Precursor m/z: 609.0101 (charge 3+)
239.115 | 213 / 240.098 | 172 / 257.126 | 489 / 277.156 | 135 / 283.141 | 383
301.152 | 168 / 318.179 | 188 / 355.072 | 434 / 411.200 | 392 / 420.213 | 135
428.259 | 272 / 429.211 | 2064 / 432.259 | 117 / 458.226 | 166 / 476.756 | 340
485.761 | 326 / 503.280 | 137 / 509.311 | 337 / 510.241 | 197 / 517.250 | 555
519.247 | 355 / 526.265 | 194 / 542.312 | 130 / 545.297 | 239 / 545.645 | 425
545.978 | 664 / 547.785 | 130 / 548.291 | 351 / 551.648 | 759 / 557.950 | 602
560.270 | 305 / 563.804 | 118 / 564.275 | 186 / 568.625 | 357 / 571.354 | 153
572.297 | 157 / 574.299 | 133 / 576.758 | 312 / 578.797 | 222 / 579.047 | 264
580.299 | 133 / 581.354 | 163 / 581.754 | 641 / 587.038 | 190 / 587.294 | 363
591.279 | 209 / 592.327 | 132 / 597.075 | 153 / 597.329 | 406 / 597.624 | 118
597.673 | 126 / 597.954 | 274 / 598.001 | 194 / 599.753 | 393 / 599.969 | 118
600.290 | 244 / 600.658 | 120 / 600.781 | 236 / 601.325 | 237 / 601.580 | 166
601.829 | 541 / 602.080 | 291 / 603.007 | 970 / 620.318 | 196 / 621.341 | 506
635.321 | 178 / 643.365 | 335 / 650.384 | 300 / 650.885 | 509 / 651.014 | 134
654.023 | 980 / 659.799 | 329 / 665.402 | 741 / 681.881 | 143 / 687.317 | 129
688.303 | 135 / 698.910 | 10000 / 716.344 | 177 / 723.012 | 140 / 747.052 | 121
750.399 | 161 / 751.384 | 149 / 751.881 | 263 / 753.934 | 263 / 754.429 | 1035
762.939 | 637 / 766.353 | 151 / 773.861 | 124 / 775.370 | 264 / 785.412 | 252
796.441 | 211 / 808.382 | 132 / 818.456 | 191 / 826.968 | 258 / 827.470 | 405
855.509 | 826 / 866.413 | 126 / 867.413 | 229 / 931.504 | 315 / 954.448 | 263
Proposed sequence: ATQQPPPHIPVQVVGTR
Probability correct: 0.85
Could also be: something unlisted [0.15]
Elemental formula: C81H133N25O23
Error: +4.3 ppm
Matched intensity: 50%
Cleavages seen: 6 of 16
Protein: Polyhomeotic-like protein 1 (Phc1, Q64028)
Protein positions: 522-538
Protein's organism: Mus musculus
Neutral mass: 1824.008 Da
Fragment annotation: 257.13 -> int(QQ), 283.14 -> b3-H2O, 301.15 -> b3, 411.20 -> b4-H2O, 420.21 -> b8-H2O++, 428.26 -> y8++, 429.21 -> b4, 432.26 -> y4, 476.76 -> b9-H2O++, 485.76 -> b9++, 526.27 -> b5, 542.31 -> int(PPPHI), 551.65 -> y15+++, 603.01 -> precursor-H2O+++, 650.38 -> y12++, 698.91 -> y13++, 753.93 -> y14-H2O++, 754.43 -> y14-NH3++, 762.94 -> y14++, 818.46 -> y15-NH3++, 826.97 -> y15++, 827.47 -> y15++ iso1, 855.51 -> y8

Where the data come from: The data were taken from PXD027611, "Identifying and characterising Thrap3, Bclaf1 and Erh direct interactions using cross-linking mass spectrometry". The sample was prepared from Mus musculus. The sample: strain: mouse embryonic stem cells; material: nuclear extract; treatment: DSSO cross-linking; extract: anti-ARID1A immunoprecipitation, high-pH reversed-phase fractionated. Enzyme used for proteolysis: trypsin. Spectra were recorded on Orbitrap Fusion Lumos using CID fragmentation.